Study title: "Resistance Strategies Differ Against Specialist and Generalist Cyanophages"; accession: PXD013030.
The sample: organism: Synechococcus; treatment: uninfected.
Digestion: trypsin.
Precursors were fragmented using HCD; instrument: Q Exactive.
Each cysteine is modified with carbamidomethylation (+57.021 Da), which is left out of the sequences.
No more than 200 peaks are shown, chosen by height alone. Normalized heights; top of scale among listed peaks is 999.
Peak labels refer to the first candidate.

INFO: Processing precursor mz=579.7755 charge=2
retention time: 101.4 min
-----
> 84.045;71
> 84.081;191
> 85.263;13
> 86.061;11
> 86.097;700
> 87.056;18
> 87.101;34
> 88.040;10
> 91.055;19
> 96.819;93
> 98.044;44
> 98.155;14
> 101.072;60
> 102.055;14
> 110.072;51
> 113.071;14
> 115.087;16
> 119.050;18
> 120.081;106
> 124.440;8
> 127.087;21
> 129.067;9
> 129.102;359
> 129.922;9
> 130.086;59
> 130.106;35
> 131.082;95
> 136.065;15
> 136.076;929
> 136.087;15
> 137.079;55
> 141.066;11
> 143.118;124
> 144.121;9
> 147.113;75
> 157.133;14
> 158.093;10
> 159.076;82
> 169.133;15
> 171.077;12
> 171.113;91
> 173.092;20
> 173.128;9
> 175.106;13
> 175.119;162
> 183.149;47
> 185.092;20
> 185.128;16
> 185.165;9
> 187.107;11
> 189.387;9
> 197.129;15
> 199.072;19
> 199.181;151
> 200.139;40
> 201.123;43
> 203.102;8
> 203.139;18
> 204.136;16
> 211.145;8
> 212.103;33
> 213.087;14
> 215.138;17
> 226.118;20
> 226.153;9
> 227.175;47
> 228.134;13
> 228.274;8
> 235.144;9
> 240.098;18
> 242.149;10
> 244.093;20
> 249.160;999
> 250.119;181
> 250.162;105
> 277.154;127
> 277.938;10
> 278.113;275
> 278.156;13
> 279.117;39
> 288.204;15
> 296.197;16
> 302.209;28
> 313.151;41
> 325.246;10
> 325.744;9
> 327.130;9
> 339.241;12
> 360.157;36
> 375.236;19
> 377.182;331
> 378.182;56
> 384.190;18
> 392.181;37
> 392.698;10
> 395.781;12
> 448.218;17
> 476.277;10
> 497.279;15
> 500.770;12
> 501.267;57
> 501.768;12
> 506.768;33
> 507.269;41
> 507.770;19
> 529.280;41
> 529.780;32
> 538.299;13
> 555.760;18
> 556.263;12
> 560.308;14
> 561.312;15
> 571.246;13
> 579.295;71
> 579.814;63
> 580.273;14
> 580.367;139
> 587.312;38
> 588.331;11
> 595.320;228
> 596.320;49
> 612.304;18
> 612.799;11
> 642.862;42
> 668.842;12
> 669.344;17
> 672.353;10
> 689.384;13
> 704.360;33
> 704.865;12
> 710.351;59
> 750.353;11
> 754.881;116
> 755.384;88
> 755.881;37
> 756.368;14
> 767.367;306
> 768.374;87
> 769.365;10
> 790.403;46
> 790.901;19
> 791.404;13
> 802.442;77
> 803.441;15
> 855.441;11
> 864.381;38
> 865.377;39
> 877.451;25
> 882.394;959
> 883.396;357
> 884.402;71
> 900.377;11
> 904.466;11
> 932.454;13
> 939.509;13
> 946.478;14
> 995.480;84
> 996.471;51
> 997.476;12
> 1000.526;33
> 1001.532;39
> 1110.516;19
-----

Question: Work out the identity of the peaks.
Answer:
| m/z | ion |
|---|---|
| 86.097 | immonium L/I |
| 87.101 | immonium L/I+i |
| 88.040 | immonium D |
| 136.076 | immonium Y |
| 137.079 | immonium Y+i |
| 158.093 | y1-NH3 |
| 173.128 | internal SL-CO |
| 175.119 | y1 |
| 201.123 | internal SL |
| 249.160 | a2 |
| 250.162 | a2+i |
| 277.154 | b2 |
| 278.156 | b2+i |
| 288.204 | y2 |
| 375.236 | y3 |
| 384.190 | y7^2 |
| 392.181 | b3 |
| 538.299 | y4 |
| 595.320 | y5 |
| 596.320 | y5+i |
| 710.351 | y6 |
| 767.367 | y7 |
| 768.374 | y7+i |
| 864.381 | y8-H2O |
| 865.377 | y8-NH3 |
| 882.394 | y8 |
| 883.396 | y8+i |
| 884.402 | y8+2i |
| 995.480 | y9 |

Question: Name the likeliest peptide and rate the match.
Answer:
1) YIDGN[Deamidated]GYSLR (confidence 99%)

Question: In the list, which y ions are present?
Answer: y1, y2, y3, y4, y5, y6, y7, y8 and y9.

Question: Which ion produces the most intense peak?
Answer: Peak at m/z 249.160, assigned a2: the first 2 residues (YI), charge 1+, minus CO.

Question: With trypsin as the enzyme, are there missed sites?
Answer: Count: 0.

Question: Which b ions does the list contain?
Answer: b2 and b3.